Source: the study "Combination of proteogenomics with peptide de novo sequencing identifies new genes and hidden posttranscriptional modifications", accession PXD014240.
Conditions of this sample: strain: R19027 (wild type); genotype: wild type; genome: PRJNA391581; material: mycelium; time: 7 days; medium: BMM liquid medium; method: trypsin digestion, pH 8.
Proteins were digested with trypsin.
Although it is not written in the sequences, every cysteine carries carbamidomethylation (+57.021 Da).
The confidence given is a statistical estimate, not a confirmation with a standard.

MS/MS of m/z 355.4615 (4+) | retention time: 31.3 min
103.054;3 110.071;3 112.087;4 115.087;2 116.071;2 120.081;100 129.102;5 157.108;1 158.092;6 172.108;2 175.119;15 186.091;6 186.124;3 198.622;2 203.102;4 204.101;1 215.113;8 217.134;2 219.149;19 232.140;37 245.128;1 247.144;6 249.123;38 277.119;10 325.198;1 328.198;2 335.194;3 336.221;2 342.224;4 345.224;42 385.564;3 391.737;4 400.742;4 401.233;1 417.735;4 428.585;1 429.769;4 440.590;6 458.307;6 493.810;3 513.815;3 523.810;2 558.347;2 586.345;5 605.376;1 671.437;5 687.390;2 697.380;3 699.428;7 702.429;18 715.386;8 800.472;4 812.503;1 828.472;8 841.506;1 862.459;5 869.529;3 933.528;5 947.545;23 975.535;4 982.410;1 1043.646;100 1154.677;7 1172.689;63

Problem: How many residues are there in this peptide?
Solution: Residues: 12.

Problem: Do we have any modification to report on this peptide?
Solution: No, nothing to report.

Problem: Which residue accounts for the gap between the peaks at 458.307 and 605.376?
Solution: The gap comes to 147.069. The residue that fits is phenylalanine (F), residue mass 147.068.

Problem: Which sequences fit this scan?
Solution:
  VFEGKRPFIIGR | very high

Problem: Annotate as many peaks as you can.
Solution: 112.09: imm(R-NH3), 120.08: imm(F), 157.11: y1-H2O, 158.09: y1-NH3, 175.12: y1, 186.12: internal GK, 215.11: y2-NH3, 217.13: internal PF-CO, 219.15: a2, 232.14: y2, 245.13: internal PF, 247.14: b2, 249.12: internal FE-CO, 277.12: internal FE, 328.20: y3-NH3, 342.22: internal GKR, 345.22: y3, 429.77: y7 2+, 440.59: y11 3+, 458.31: y4, 493.81: y8 2+, 513.82: y9-NH3 2+, 605.38: y5, 702.43: y6, 841.51: y7-NH3, 1043.65: y9, 1154.68: y10-H2O, 1172.69: y10